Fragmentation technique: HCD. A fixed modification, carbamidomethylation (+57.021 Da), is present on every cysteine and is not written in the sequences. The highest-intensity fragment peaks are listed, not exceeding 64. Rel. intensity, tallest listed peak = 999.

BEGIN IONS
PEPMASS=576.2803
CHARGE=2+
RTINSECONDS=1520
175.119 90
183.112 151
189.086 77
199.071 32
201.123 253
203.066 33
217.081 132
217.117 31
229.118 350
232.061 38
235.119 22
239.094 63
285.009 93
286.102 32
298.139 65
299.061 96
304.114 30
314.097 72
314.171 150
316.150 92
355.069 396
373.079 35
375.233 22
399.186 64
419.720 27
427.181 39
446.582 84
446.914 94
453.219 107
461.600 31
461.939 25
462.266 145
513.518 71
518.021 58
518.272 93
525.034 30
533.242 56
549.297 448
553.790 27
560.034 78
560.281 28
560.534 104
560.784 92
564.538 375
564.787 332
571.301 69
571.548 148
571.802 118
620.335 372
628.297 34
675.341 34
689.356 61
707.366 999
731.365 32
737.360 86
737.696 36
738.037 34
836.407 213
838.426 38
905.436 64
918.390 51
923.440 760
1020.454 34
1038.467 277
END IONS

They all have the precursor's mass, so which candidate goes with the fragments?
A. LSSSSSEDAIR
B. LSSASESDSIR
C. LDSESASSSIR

C

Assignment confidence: very high, 99%
Assigned peaks:
  175.12 y1+
  189.09 int. SE-CO
  199.07 int. SE-H2O
  201.12 a2+
  203.07 int. DS
  217.08 int. SE
  229.12 b2+
  286.10 int. SES-H2O
  298.14 b3-H2O+
  304.11 int. SES
  316.15 b3+
  375.23 y3+
  427.18 b4-H2O+
  453.22 y9-H2O++
  462.27 y4+
  549.30 y5+
  620.34 y6+
  689.36 y7-H2O+
  707.37 y7+
  836.41 y8+
  905.44 y9-H2O+
  923.44 y9+
  1020.45 y10-H2O+
  1038.47 y10+